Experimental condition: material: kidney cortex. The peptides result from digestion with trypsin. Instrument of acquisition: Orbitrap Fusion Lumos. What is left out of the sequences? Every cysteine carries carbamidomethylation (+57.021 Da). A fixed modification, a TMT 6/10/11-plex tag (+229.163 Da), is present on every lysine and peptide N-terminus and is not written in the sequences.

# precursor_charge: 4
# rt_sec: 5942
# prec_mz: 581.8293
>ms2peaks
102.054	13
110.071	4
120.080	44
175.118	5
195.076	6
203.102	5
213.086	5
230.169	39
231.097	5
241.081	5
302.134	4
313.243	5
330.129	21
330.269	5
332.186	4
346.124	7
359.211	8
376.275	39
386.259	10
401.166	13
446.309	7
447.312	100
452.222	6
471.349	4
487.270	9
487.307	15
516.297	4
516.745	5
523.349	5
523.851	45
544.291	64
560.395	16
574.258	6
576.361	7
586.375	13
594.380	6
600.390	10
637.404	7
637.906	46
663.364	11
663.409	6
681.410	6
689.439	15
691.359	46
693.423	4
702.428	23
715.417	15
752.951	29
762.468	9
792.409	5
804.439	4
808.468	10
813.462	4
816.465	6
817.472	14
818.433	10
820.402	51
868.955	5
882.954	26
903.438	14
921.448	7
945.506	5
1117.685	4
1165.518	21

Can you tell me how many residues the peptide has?
The peptide has 14 residues.

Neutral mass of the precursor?
2323.288 Da, which is the difference m/z − 1.00728 multiplied by 4.

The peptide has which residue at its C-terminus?
Lysine (K)

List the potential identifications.
EQGFETEDIKEIAK
Conf.: 99%

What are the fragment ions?
102.054,Imm-E
120.080,Imm-F
203.102,int(ET-CO)
213.086,int(ET-H2O)
230.169,whole tag
231.097,int(ET)
346.124,int(TED)
359.211,b(1)
376.275,y(1)
447.312,y(2)
471.349,int(IK)
487.270,b(2)
487.307,int(KE)
516.297,a(3)
523.851,y(5) 2+
544.291,b(3)
560.395,y(3)
586.375,int(DIK)
600.390,int(IKE)
637.906,y(7) 2+
663.364,a(4)
689.439,y(4)
691.359,b(4)
693.423,y(8)-H2O 2+
702.428,y(8) 2+
715.417,int(EDIK)
752.951,y(9) 2+
792.409,a(5)
808.468,y(10)-H2O 2+
817.472,y(10) 2+
818.433,b(10) 2+
820.402,b(5)
882.954,b(11) 2+
903.438,b(6)-H2O
921.448,b(6)
1165.518,b(8)

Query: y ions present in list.
y1, y2, y3, y4, y5, y7, y8, y9 and y10.

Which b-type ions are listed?
b1, b2, b3, b4, b5, b6, b8, b10 and b11.

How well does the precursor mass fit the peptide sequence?
We calculate m/z 581.8293, so the error is +0.1 ppm.